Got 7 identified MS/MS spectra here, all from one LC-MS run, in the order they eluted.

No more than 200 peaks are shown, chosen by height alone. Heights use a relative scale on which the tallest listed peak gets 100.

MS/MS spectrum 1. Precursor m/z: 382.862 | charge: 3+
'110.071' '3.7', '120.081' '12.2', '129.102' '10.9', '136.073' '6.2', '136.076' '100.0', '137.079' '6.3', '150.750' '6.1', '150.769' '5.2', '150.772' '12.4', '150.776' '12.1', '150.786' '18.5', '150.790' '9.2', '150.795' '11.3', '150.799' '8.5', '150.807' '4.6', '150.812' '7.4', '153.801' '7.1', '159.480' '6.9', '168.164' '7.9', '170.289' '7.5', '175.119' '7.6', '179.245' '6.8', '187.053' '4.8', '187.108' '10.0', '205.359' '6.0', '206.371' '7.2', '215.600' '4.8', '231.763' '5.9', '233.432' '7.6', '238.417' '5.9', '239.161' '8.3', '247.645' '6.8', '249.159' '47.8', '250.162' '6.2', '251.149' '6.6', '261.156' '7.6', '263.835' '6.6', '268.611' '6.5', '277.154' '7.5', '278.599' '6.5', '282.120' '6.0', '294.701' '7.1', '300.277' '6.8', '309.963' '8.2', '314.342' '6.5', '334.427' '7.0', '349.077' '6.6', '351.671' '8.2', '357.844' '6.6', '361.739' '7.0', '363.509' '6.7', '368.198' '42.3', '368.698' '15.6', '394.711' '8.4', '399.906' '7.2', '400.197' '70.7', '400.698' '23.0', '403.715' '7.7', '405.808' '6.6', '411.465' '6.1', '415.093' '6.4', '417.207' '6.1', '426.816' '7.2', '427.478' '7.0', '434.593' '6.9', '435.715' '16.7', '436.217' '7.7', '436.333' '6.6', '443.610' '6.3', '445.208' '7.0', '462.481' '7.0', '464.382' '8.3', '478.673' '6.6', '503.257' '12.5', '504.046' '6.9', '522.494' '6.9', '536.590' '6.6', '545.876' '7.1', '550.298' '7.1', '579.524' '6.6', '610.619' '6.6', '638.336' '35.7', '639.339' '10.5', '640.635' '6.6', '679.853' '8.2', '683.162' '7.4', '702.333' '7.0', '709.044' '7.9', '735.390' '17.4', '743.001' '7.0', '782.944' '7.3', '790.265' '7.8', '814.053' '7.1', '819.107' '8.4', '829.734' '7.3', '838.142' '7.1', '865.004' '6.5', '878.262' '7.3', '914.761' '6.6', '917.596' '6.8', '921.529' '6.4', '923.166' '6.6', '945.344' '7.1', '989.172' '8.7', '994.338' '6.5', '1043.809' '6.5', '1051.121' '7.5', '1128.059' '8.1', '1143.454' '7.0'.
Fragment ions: 175.119 -> y1 +R, 702.333 -> y6, 351.671 -> y6 2+, 400.197 -> y7 2+ +P, 435.715 -> y8 2+ +A, 277.154 -> b2 +YL, 638.336 -> y6-CH4SO, 735.390 -> y7-CH4SO, 368.198 -> y7-CH4SO 2+, 403.715 -> y8-CH4SO 2+, 249.159 -> a2, 282.120 -> GSH internal, 110.071 -> H immonium, 136.076 -> Y immonium, 137.079 -> Y immonium iso1, 250.162 -> a2 iso1, 368.698 -> y7-CH4SO 2+ iso1, 400.698 -> y7 2+ iso1, 436.217 -> y8 2+ iso1, 639.339 -> y6-CH4SO iso1
Top hit: YLAPGSHVM[Oxidation]R 90%
Bond coverage: 4 of 9
Order not shown by the fragments: Y1-L2, G5-M9

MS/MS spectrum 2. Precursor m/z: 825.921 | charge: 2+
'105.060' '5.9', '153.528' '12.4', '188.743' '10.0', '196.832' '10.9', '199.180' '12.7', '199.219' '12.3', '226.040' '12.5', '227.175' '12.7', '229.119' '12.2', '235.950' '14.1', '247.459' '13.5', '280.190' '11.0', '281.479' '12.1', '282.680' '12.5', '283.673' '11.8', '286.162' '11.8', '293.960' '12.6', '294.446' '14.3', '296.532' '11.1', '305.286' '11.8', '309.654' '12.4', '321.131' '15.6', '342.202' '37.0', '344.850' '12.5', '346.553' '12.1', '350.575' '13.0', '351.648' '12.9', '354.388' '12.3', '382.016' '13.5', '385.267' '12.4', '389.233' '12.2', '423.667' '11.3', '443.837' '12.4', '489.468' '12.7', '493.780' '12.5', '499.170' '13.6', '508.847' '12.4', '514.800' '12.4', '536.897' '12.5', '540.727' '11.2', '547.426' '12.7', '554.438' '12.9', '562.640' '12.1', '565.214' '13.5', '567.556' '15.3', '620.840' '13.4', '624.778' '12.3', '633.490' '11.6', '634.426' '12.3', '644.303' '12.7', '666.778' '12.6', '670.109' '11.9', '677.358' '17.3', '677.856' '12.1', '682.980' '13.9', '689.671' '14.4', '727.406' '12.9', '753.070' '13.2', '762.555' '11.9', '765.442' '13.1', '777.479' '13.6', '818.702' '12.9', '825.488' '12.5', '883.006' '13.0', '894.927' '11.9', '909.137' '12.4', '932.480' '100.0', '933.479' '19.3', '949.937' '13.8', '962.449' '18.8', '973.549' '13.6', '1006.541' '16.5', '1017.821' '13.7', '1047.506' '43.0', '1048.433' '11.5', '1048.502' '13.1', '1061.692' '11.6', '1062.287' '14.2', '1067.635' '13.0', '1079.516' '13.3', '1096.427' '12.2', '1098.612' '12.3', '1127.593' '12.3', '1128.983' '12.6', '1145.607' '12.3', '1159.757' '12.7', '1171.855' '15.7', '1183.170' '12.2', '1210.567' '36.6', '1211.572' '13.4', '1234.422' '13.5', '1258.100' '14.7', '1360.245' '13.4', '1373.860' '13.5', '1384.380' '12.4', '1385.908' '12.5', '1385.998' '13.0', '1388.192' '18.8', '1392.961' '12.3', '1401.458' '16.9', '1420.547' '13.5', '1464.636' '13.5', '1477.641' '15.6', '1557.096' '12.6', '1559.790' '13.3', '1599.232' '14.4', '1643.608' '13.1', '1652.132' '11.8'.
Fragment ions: 677.358 -> y7, 932.480 -> y10 +PAS, 1047.506 -> y11 +D, 1210.567 -> y12 +Y, 227.175 -> b2 +IL, 342.202 -> b3 +D, 199.180 -> a2, 933.479 -> y10 iso1, 1048.502 -> y11 iso1, 1211.572 -> y12 iso1
Top hit: ILDVYDPASTGAATTR 90%
Bond coverage: 6 of 15
Order not shown by the fragments: P7-S9, T10-R16

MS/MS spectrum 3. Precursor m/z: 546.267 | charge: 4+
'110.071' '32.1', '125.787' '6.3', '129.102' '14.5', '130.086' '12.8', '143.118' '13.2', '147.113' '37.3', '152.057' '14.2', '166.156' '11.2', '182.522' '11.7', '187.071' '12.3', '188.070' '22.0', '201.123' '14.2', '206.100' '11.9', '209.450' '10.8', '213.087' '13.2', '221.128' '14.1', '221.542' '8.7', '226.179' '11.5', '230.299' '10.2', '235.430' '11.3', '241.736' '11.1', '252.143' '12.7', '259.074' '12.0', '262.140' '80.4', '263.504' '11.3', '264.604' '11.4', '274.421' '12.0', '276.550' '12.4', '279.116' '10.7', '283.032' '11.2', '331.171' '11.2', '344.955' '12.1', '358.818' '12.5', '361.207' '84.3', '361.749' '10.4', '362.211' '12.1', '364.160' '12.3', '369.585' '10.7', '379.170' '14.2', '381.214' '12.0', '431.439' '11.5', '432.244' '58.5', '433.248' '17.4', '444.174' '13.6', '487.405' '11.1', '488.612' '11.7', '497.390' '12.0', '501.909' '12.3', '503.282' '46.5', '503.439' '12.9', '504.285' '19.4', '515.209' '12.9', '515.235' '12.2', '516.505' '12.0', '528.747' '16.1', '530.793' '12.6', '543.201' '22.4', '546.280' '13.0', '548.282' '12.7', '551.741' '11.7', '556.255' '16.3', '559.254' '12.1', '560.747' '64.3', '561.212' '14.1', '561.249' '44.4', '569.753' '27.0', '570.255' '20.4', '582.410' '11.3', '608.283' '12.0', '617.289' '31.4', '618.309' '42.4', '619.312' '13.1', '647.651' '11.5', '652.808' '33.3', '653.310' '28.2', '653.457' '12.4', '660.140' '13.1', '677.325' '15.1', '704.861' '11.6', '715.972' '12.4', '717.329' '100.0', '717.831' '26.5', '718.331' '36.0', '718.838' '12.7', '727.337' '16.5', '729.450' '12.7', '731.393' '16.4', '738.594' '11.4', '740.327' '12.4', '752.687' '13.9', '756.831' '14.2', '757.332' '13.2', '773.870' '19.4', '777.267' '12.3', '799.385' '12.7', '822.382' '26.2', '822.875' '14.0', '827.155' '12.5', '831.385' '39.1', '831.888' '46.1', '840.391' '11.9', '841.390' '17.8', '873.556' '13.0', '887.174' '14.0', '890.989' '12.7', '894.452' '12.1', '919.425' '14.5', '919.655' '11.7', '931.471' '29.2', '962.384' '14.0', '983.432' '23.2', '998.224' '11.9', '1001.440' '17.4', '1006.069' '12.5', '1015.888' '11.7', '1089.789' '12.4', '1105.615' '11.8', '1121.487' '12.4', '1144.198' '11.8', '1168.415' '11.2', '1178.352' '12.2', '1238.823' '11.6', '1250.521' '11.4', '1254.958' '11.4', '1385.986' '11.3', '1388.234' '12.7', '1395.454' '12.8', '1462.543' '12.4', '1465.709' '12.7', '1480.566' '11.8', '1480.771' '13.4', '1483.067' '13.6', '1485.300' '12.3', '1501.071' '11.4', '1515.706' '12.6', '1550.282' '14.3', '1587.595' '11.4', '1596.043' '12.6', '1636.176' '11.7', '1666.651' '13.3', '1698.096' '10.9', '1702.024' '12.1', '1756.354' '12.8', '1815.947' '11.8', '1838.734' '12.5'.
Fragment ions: 147.113 -> y1 +K, 262.140 -> y2 +D, 361.207 -> y3 +V, 432.244 -> y4 +A, 503.282 -> y5 +A, 252.143 -> y5 2+, 618.309 -> y6 +D, 731.393 -> y7 +L, 931.471 -> y9 +AE, 561.212 -> b4, 1001.440 -> b8, 569.753 -> b9 2+ +H, 840.391 -> b14 2+, 129.102 -> y1-H2O, 130.086 -> y1-NH3, 213.087 -> b2-CH4SO, 259.074 -> b2-H2O, 543.201 -> b4-H2O, 379.170 -> b6-H2O 2+, 983.432 -> b8-H2O, 560.747 -> b9-H2O 2+, 617.289 -> b10-H2O 2+, 652.808 -> b11-H2O 2+, 717.329 -> b12-H2O 2+, 773.870 -> b13-H2O 2+, 831.385 -> b14-H2O 2+, 187.071 -> DA internal, 364.160 -> PEH internal, 548.282 -> PEHIA internal, 677.325 -> PEHIAE internal, 110.071 -> H immonium, 362.211 -> y3 iso1, 433.248 -> y4 iso1, 504.285 -> y5 iso1, 561.249 -> b9-H2O 2+ iso1, 570.255 -> b9 2+ iso1, 619.312 -> y6 iso1, 653.310 -> b11-H2O 2+ iso1, 717.831 -> b12-H2O 2+ iso1, 718.331 -> b12-H2O 2+ iso2, 718.838 -> b12-H2O 2+ iso3, 831.888 -> b14-H2O 2+ iso1
Top hit: EM[Oxidation]FHLTPEHIAELDAAVDK 99%
Bond coverage: 11 of 18
Order not shown by the fragments: E1-H4, L5-E8, A11-E12

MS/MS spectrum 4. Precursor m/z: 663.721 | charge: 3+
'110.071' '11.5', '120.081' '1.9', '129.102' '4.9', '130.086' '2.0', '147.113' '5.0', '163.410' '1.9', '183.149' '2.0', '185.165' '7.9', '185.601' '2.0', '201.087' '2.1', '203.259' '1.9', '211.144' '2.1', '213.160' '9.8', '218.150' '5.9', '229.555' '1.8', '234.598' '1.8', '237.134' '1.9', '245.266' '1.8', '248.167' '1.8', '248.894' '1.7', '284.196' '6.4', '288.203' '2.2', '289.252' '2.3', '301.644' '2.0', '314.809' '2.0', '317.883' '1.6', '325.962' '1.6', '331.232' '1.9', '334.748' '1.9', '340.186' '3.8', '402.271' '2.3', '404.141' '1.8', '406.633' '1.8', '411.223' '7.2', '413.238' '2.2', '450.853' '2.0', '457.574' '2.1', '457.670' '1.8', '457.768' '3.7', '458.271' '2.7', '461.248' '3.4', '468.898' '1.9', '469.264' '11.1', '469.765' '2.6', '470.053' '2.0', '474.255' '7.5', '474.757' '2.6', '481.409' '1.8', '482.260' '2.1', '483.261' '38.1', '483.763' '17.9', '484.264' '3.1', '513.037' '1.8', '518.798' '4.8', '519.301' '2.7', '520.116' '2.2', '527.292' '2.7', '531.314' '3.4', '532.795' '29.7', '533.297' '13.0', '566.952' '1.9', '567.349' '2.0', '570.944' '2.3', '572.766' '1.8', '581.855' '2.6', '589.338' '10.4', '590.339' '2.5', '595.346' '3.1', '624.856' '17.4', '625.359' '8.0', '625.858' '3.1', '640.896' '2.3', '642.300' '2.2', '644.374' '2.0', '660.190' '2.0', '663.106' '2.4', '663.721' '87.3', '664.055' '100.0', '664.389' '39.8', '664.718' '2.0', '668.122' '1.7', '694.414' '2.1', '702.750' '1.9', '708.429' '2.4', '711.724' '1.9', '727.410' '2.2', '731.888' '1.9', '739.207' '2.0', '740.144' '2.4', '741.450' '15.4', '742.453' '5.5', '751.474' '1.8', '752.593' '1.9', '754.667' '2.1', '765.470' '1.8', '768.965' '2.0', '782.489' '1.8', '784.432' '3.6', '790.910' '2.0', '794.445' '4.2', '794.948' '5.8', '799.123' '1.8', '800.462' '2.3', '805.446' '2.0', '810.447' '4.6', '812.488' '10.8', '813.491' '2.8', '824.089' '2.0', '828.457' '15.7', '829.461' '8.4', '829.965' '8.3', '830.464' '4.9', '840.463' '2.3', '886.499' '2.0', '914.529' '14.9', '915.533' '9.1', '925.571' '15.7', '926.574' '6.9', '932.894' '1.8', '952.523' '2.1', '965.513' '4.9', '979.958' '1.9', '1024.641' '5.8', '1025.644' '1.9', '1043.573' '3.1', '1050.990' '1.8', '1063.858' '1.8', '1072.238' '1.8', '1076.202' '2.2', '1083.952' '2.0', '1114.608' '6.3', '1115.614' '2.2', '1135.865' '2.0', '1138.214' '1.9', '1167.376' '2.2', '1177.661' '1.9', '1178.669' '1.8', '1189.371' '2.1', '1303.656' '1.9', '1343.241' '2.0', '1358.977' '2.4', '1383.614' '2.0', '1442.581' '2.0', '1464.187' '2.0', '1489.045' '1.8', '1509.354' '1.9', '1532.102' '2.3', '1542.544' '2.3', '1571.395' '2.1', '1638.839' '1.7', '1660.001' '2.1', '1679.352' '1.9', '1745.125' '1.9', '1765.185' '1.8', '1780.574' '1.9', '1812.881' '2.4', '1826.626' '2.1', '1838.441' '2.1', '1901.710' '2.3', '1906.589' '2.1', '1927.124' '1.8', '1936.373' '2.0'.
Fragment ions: 147.113 -> y1 +K, 218.150 -> y2 +A, 331.232 -> y3 +L, 402.271 -> y4 +A, 531.314 -> y5 +E, 741.450 -> y7 +PI, 812.488 -> y8 +A, 925.571 -> y9 +I, 1024.641 -> y10 +V, 527.292 -> b4, 727.410 -> b6 +VT, 828.457 -> b7 +T, 965.513 -> b8 +H, 483.261 -> b8 2+, 532.795 -> b9 2+ +V, 1177.661 -> b10 +I, 589.338 -> b10 2+, 624.856 -> b11 2+ +A, 794.445 -> b14 2+ +PIE, 886.499 -> b16 2+ +AL, 129.102 -> y1-H2O, 130.086 -> y1-NH3, 810.447 -> b7-H2O, 474.255 -> b8-H2O 2+, 800.462 -> a7, 663.721 -> precursor 3+, 183.149 -> PI-CO internal, 185.165 -> VI-CO internal, 201.087 -> EA internal, 211.144 -> PI internal, 213.160 -> VI internal, 237.134 -> HV internal, 284.196 -> VIA internal, 340.186 -> PIE internal, 411.223 -> APIE internal, 595.346 -> PIEALA internal, 110.071 -> H immonium, 474.757 -> b8-H2O 2+ iso1, 483.763 -> b8 2+ iso1, 484.264 -> b8 2+ iso2, 533.297 -> b9 2+ iso1, 625.359 -> b11 2+ iso1, 625.858 -> b11 2+ iso2, 664.055 -> precursor 3+ iso1, 664.389 -> precursor 3+ iso2, 664.718 -> precursor 3+ iso3, 742.453 -> y7 iso1, 794.948 -> b14 2+ iso1, 813.491 -> y8 iso1, 829.461 -> b7 iso1, 830.464 -> b7 iso2, 926.574 -> y9 iso1, 1025.644 -> y10 iso1, 1178.669 -> b10 iso1
Top hit: RLQEVTTHVIAPIEALAK 99%
Bond coverage: 12 of 17
Order not shown by the fragments: R1-E4, V5-T6, P12-I13

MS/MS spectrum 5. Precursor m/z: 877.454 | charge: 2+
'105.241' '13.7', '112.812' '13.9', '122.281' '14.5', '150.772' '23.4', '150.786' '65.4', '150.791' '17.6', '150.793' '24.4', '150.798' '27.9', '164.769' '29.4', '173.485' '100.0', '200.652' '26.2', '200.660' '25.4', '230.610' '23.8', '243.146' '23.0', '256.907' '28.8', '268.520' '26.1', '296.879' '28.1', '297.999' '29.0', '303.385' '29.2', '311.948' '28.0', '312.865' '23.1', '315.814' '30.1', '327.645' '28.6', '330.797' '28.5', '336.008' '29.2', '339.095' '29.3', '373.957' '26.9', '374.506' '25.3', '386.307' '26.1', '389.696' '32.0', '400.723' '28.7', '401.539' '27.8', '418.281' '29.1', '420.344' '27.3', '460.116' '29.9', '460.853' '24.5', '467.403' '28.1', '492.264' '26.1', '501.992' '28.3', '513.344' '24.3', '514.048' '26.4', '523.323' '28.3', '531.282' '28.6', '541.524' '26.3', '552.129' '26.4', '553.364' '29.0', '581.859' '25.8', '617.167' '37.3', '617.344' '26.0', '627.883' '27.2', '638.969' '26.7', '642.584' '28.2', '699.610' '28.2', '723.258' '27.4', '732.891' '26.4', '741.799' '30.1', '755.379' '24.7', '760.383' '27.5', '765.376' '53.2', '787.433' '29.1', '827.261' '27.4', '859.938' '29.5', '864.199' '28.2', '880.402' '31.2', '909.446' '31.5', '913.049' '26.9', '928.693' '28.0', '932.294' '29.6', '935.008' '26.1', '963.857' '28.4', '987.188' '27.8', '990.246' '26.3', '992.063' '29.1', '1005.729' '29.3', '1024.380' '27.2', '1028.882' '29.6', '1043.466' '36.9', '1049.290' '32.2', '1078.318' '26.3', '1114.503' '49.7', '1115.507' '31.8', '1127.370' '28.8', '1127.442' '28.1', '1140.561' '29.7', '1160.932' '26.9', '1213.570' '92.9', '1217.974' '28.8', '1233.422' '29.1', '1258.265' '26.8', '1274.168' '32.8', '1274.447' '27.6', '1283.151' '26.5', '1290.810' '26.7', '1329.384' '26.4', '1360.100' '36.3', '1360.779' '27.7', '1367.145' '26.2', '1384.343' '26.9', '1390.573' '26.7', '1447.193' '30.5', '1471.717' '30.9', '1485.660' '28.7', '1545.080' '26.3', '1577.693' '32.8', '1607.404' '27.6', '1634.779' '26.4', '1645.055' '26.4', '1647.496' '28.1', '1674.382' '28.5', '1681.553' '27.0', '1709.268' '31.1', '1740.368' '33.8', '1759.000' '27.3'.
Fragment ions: 765.376 -> y7, 880.402 -> y8 +D, 1043.466 -> y9 +Y, 1114.503 -> y10 +A, 1213.570 -> y11 +V, 755.379 -> y14-NH3 2+, 523.323 -> b6-H2O, 1115.507 -> y10 iso1
Top hit: GLGLTVVAYDPYASAEK 90%
Bond coverage: 5 of 16
Order not shown by the fragments: G1-V6, P11-K17

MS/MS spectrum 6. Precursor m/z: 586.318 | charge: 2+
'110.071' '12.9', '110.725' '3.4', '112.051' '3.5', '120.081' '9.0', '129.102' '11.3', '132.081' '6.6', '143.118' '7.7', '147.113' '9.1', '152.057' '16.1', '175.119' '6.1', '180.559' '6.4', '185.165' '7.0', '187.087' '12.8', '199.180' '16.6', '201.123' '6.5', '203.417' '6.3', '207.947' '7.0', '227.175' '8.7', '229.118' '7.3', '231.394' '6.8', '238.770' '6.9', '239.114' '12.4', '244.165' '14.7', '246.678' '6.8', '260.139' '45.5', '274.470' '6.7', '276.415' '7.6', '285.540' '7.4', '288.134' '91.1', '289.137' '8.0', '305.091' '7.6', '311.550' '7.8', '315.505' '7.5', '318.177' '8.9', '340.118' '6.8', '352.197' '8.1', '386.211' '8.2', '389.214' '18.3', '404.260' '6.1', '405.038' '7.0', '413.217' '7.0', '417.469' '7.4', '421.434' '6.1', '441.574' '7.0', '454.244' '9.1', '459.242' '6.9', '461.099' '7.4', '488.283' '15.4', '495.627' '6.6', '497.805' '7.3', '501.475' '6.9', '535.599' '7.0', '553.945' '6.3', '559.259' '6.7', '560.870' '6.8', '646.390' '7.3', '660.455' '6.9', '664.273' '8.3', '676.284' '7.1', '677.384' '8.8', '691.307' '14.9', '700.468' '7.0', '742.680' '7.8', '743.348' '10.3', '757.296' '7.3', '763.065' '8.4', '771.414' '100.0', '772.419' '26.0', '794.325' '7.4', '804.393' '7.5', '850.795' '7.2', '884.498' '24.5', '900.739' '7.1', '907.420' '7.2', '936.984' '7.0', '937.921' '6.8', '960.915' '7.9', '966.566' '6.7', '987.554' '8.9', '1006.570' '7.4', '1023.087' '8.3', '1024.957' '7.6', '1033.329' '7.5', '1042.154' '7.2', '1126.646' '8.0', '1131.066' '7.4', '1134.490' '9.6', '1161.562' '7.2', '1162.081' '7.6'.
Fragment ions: 147.113 -> y1 +K, 318.177 -> y4 +GGG, 389.214 -> y5 +A, 488.283 -> y6 +V, 771.414 -> y8 +PW, 386.211 -> y8 2+, 884.498 -> y9 +I, 288.134 -> b2 +TW, 129.102 -> y1-H2O, 260.139 -> a2, 454.244 -> PWVA internal, 289.137 -> b2 iso1, 772.419 -> y8 iso1
Top hit: TWIPWVAGGGK 99%
Bond coverage: 6 of 10
Order not shown by the fragments: T1-W2, P4-W5

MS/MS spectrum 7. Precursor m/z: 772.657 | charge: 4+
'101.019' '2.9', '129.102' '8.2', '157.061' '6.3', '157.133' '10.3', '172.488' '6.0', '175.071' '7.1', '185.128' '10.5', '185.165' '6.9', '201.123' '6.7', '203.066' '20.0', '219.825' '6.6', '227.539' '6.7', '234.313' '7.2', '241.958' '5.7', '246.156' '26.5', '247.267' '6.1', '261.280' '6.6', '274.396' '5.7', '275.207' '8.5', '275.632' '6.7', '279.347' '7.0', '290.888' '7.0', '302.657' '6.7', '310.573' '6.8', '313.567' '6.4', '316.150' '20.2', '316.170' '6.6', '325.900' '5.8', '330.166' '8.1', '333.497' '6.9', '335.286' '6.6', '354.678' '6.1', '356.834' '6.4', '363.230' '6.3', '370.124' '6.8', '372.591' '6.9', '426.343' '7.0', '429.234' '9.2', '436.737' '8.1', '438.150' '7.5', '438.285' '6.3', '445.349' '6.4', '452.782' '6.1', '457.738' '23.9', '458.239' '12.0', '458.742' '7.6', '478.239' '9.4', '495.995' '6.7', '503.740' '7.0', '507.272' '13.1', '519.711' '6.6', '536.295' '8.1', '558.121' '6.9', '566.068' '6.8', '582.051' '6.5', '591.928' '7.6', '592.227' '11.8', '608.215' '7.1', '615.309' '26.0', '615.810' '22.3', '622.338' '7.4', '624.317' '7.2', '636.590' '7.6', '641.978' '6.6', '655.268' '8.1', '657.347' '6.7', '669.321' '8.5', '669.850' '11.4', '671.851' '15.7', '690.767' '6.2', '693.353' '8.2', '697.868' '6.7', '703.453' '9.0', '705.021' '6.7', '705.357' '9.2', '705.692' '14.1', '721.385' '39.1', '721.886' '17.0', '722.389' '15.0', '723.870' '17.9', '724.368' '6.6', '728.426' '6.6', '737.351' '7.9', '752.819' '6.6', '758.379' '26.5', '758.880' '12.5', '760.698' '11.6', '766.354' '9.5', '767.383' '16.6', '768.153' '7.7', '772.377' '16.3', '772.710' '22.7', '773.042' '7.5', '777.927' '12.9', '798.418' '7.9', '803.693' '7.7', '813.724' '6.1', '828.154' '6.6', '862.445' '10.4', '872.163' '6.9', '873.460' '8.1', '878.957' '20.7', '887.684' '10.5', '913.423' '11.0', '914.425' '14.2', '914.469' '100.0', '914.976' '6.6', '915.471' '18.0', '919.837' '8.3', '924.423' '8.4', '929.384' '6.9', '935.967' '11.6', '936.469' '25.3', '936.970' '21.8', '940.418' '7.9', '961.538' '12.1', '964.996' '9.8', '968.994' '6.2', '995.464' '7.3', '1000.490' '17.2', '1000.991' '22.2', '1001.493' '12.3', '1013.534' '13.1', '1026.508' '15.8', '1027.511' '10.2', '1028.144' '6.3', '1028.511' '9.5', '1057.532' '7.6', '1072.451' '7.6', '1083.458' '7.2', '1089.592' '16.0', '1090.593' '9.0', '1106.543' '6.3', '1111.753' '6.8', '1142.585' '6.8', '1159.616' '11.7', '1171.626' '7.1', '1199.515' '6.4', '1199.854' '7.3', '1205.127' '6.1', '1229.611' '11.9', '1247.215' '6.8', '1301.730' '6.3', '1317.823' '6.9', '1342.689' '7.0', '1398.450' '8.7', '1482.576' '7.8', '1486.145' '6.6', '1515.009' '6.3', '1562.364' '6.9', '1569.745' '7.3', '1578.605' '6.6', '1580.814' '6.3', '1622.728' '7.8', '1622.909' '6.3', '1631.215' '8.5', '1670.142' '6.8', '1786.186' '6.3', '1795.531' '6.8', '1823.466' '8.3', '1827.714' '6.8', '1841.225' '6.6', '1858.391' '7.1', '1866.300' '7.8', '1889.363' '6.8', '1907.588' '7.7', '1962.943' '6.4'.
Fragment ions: 246.156 -> y2 +AR, 302.657 -> y5 2+ +DKD, 914.469 -> y9, 457.738 -> y9 2+, 1013.534 -> y10 +V, 507.272 -> y10 2+, 1142.585 -> y11 +E, 1229.611 -> y12 +S, 615.309 -> y12 2+, 1342.689 -> y13 +L, 671.851 -> y13 2+, 721.385 -> y14 2+ +V, 777.927 -> y15 2+ +I, 878.957 -> y17 2+ +DS, 964.996 -> y19 2+ +TA, 185.128 -> b2 +LA, 1159.616 -> b11, 723.870 -> b14 2+ +TAD, 767.383 -> b15 2+ +S, 873.460 -> b17 2+ +IV, 1171.626 -> b23 2+, 657.347 -> b13-H2O 2+, 758.379 -> b15-H2O 2+, 157.133 -> a2, 768.153 -> precursor-H2O 4+, 316.150 -> DSI internal, 330.166 -> LSE internal, 429.234 -> VLSE internal, 458.239 -> y9 2+ iso1, 458.742 -> y9 2+ iso2, 615.810 -> y12 2+ iso1, 721.886 -> y14 2+ iso1, 722.389 -> y14 2+ iso2, 724.368 -> b14 2+ iso1, 758.880 -> b15-H2O 2+ iso1, 915.471 -> y9 iso1
Top hit: LAVGM[Oxidation]PFKDIATADSIVLSEVPAAADKDAR 90%
Bond coverage: 14 of 29
Order not shown by the fragments: L1-A2, V3-A11, T12-A13, P22-A23, D26-D28, A29-R30

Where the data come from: The sample was sourced from Chlamydomonas reinhardtii. The sample: material: soluble secretome of mating gametes; extract: SDS-PAGE gel slice, tryptic digest. Cleavage enzyme: trypsin. What were the spectra measured on? Orbitrap Fusion.